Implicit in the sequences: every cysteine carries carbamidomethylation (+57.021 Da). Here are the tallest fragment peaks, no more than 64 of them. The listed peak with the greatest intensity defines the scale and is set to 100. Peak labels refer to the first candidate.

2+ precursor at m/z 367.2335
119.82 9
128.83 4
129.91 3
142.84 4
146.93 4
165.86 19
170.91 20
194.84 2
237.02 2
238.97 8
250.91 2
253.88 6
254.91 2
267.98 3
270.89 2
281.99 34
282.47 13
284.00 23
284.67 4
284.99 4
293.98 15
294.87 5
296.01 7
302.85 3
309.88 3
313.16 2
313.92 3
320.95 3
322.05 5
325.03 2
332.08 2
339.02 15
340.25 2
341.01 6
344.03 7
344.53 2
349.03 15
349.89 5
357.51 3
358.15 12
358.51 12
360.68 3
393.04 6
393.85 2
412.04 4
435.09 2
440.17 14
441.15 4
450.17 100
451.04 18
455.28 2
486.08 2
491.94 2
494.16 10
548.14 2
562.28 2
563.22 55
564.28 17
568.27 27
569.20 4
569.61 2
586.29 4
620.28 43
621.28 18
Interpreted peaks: 165.86 y1 | 293.98 y2 | 393.04 y3 | 450.17 y4 | 563.22 y5 | 281.99 y5(2+) | 620.28 y6 | 170.91 b2 | 284.00 b3 | 341.01 b4 | 440.17 b5 | 568.27 b6 | 358.15 prec-18(2+) | 119.82 immonium F | 393.85 y3 isotope | 441.15 b5 isotope | 451.04 y4 isotope | 564.28 y5 isotope | 569.20 b6 isotope | 621.28 y6 isotope
Rank 1: LGIGVKF - confident
Explained intensity: 70% | Backbone bonds with an ion: 6 of 6 | Precursor neutral mass: 732.452 Da | Residues the ladder does not order: none

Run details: Sample origin: Rhizobium cf. leguminosarum. Experimental condition: material: whole cell lysate; treatment: sulfoquinovose. For digestion, trypsin was used. Setup: LTQ Orbitrap Elite, CID. MS2 resolution: low (0.5 m/z tolerance).